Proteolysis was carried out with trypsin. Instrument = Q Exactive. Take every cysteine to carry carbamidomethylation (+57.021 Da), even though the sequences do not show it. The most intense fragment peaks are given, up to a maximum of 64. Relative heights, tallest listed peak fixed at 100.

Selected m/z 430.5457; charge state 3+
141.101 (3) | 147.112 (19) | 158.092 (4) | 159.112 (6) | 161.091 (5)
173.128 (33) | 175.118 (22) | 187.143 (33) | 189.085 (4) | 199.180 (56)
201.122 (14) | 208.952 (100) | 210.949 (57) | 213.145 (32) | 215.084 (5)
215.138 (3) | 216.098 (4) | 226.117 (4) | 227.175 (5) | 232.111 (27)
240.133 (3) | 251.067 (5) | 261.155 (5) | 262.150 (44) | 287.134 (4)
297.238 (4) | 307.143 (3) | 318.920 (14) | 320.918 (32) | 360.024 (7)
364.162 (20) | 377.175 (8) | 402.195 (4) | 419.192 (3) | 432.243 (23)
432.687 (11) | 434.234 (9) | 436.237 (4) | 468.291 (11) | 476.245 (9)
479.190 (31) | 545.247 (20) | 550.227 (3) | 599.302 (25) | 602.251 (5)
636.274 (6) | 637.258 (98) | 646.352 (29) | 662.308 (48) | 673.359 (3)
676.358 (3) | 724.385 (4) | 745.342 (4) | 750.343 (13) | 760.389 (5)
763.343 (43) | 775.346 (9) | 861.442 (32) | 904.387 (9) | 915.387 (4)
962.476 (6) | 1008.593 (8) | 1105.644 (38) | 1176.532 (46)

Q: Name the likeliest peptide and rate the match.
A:
* LSGKEFNHN[Deamidated]SR | 0.98

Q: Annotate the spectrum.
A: 158.09 (y1-NH3), 173.13 (a2), 175.12 (y1), 201.12 (b2), 240.13 (b3-H2O), 262.15 (y2), 377.18 (y3), 775.35 (y6), 904.39 (y7), 1176.53 (y10)

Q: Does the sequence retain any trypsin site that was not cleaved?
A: The missed-cleavage count is 1, with no cut after K4.

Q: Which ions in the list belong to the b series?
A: b2.

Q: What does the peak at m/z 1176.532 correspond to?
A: The peak at m/z 1176.532 is y10: the last 10 residues (SGKEFNHNSR), charge 1+.

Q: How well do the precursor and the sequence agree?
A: The m/z calculates to 430.5459, so the error is -0.6 ppm.